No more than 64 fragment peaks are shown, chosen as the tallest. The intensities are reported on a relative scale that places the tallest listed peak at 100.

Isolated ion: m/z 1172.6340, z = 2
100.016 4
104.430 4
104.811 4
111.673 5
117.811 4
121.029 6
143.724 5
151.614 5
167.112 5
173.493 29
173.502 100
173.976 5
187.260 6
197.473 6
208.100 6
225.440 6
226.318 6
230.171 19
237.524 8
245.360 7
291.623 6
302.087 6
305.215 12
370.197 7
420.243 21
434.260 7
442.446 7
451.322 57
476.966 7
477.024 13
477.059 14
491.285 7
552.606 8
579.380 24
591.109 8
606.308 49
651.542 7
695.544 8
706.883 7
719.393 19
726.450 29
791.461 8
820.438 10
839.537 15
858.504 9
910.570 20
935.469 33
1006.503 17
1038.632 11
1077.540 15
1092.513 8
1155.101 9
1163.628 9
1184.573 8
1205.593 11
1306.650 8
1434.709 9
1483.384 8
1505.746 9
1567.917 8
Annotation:
ion	m/z
y(1)	451.32
y(2)	579.38
y(3)	726.45
y(4)	839.54
y(5)	910.57
y(6)	1038.63
b(1)	420.24
b(2)	491.29
b(3)	606.31
b(4)	719.39
b(5)	820.44
b(6)	935.47
b(7)	1006.50
b(8)	1077.54
b(9)	1205.59
b(10)	1306.65
b(11)	1434.71
b(12)	1505.75
prec-H2O(2+)	1163.63
tag ion	305.22
ID: [TMTpro]-DADLTDAAQTQALFQK[TMTpro] 99%
PTMs: a TMTpro tag on the N-terminus and a TMTpro tag on K16
Elemental formula: C90[13C]14H168N22[15N]4O34
Theoretical neutral mass: 2343.2567 Da
Intensity explained: 49%
Cleavages seen: 15 of 15
Source protein: GDP-L-fucose synthase (Gfus, P23591)
Position in protein: 45-60
Species: Mus musculus
Observed mass: 2343.253 Da

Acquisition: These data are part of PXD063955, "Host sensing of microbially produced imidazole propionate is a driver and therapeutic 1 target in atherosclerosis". Sample from Mus musculus. Proteins were subjected to digestion with trypsin. The spectra come from Orbitrap Fusion, and fragmentation was by HCD.